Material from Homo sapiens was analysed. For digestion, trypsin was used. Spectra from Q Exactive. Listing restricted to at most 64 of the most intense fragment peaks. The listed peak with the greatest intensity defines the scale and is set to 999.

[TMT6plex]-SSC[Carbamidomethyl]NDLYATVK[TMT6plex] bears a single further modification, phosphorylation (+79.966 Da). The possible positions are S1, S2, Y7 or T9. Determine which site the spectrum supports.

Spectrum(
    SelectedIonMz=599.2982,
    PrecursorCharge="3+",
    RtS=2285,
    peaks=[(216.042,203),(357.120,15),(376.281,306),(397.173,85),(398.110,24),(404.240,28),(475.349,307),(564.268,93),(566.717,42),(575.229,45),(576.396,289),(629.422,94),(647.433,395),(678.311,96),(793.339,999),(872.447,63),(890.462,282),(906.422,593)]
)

The evidence from y3 at 576.396 and y4 at 647.433 fits Y7 and not T9. When tested against b5 at 793.339, y5 at 890.462 and b6 at 906.422, the placement at Y7 holds and the placement at S2 does not. b5 at 793.339, y5 at 890.462 and b6 at 906.422: consistent with Y7, not with S1. The modified site is Y7, giving [TMT6plex]-SSC[Carbamidomethyl]NDLY[Phospho]ATVK[TMT6plex].

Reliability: 99%
Peak assignments: 793.339: b5, 906.422: b6, 647.433: y4, 475.349: y2, 376.281: y1, 576.396: y3, 890.462: y5, 216.042: immonium Y(ph), 678.311: b4, 629.422: y4-H2O, 564.268: b3, 872.447: y5-H2O, 404.240: b2, 357.120: internal-LY[Phospho]